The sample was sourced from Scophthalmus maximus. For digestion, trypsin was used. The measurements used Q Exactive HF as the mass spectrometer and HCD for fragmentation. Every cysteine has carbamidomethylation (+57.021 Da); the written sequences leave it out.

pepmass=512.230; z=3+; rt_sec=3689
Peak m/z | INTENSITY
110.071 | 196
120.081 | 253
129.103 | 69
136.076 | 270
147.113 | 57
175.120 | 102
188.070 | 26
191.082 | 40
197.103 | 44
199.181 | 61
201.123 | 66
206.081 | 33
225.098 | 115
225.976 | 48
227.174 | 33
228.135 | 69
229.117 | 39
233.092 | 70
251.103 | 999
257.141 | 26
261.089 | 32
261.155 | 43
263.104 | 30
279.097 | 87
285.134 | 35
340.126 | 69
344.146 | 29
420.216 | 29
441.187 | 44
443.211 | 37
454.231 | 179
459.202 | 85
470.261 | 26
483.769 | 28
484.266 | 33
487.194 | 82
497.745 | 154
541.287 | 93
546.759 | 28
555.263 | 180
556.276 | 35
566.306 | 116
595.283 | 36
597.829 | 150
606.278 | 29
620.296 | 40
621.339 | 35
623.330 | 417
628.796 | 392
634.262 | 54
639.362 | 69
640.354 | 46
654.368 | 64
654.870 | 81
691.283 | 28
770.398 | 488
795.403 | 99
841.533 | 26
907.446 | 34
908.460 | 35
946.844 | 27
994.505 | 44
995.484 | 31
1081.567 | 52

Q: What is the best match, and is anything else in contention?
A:
* DYFDSHFGPFFR (very strong)

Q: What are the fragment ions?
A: a2 (251.103), y6 (770.398), y5 (623.330), y10 2+ (628.796), Y immonium (136.076), F immonium (120.081), H immonium (110.071), y9 2+ (555.263), y7 2+ (454.231), y8 2+ (497.745), y4 (566.306), internal SH (225.098), y1 (175.120), b2 (279.097), internal FDSH (487.194), internal DSH (340.126), y8 (994.505), internal SH-CO (197.103), internal HF (285.134), y7 (907.446), b2-H2O (261.089), internal FD (263.104), y9-NH3 2+ (546.759), internal HF-CO (257.141)

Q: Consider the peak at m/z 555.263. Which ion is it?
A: mz=555.263; ion=y9 2+; description=the last 9 residues (DSHFGPFFR), charge 2+